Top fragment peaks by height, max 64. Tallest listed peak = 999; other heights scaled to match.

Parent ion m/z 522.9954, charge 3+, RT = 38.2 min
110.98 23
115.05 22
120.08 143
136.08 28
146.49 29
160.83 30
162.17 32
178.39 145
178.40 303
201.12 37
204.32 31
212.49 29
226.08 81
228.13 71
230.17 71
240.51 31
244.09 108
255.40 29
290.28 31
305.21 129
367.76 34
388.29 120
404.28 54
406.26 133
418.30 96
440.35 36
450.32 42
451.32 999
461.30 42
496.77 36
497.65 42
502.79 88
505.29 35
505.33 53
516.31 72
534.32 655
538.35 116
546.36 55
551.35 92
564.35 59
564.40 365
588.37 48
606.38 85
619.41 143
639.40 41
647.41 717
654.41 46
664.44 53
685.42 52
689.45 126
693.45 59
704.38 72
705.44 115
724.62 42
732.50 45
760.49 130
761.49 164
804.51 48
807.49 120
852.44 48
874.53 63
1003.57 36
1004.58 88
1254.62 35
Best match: (+304.21)-TQLLNEIK(+304.21)
Match confidence: near certain
Next best: none
PTMs: a TMTpro tag on the N-terminus and a TMTpro tag on K8; Chemical formula: C58[13C]14H125N13[15N]4O20; Explained intensity: 56%; Backbone bonds with an ion: 7 of 7; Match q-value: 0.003; From protein: Protein KRI1 (KRI1, P42846); Residues: 166-173; Taxon: Saccharomyces cerevisiae; Stretches of unproven order: none
Peak labels:
* 226.08 = internal NE-H2O
* 228.13 = internal LN
* 244.09 = internal NE
* 305.21 = tag ion
* 406.26 = b1
* 451.32 = y1
* 516.31 = b2-H2O
* 534.32 = b2
* 564.40 = y2
* 619.41 = a3
* 647.41 = b3
* 693.45 = y3
* 732.50 = a4
* 760.49 = b4
* 807.49 = y4
* 874.53 = b5
* 1003.57 = b6

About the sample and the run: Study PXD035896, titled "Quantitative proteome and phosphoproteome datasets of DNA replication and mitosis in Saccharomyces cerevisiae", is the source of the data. Organism of origin: Saccharomyces cerevisiae. The enzyme used for digestion was trypsin. Fragment ions were generated by HCD.